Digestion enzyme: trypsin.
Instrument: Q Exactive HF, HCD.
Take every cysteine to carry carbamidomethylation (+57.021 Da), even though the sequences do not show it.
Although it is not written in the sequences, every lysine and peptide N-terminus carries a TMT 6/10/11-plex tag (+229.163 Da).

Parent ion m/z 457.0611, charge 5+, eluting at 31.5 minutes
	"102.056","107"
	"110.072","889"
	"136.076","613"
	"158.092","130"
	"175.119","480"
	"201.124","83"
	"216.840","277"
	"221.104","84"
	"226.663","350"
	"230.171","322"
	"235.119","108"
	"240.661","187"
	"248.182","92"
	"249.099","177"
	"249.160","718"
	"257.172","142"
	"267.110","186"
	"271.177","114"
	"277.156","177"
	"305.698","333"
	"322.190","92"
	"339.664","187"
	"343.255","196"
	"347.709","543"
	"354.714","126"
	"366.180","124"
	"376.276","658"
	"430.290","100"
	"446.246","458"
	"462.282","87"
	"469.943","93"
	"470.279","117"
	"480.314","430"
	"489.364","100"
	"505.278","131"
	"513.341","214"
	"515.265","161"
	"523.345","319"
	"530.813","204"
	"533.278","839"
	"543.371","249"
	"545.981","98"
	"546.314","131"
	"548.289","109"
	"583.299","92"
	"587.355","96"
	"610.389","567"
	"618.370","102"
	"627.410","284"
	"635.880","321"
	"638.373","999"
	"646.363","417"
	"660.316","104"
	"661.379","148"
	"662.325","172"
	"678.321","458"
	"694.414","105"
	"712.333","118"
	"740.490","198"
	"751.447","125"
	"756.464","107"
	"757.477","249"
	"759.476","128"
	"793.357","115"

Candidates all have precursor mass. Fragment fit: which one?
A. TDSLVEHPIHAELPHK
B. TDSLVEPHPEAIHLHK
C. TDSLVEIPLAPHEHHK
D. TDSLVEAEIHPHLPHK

The peptide is TDSLVEHPIHAELPHK (A).

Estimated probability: 99%
Fragment matches: 376.276 -> y1, 513.341 -> y2, 257.172 -> y2++, 610.389 -> y3, 305.698 -> y3++, 462.282 -> y6++, 530.813 -> y7++, 587.355 -> y8++, 635.880 -> y9++, 469.943 -> y10+++, 545.981 -> y12+++, 446.246 -> b2, 533.278 -> b3, 646.363 -> b4, 515.265 -> b3-H2O, 505.278 -> a3, 618.370 -> a4, 322.190 -> int. IHA, 366.180 -> int. VEH, 548.289 -> int. PIHAE, 102.056 -> imm(E), 110.072 -> imm(H), 230.171 -> tag ion, 470.279 -> y10+++ isotope, 546.314 -> y12+++ isotope